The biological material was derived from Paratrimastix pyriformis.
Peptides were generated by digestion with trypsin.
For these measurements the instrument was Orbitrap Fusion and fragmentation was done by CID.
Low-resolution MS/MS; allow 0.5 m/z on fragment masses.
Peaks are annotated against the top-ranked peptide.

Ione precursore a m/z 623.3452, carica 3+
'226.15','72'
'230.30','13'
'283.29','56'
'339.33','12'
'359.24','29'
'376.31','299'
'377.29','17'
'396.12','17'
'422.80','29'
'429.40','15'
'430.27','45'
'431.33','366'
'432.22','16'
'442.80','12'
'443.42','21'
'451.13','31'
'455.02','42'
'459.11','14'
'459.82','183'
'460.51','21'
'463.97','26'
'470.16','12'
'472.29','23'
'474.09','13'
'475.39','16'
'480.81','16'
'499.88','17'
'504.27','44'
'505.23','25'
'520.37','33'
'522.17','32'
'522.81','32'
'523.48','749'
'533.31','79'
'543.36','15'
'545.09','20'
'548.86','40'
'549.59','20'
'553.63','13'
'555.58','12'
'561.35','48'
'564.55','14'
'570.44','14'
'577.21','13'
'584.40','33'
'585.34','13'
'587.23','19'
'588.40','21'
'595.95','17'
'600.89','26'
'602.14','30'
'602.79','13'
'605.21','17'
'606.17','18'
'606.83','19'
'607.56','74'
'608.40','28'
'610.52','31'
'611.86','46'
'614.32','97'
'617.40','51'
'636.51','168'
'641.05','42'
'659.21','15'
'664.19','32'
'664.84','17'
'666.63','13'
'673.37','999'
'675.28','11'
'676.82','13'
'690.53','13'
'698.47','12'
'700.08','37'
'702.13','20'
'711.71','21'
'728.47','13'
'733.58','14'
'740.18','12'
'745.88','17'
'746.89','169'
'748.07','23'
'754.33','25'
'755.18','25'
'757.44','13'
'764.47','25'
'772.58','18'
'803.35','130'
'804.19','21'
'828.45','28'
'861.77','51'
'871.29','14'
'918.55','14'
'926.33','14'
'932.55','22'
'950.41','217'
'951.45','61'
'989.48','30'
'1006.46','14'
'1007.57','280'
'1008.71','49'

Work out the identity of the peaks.
y(1) (376.31); y(1) isotope (377.29); b(2) (430.27); y(5)++ (431.33); y(6)++ (459.82); y(2) (523.48); y(3) (636.51); b(10)++ (673.37); b(11)++ (746.89); y(4) (764.47); b(5) (803.35); b(5) isotope (804.19); b(6) (950.41); b(6) isotope (951.45); b(7) (1007.57); b(7) isotope (1008.71)

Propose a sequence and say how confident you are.
[TMT6plex]-SIDEEFGPQLFK[TMT6plex]
Assignment confidence: 0.99
Other possibilities: -

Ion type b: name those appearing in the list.
b2, b5, b6, b7, b10 and b11.

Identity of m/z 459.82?
m/z 459.82 is identified as y(6)++, representing the last 6 residues (GPQLFK), charge 2+.

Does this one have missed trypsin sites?
Missed cleavages: none.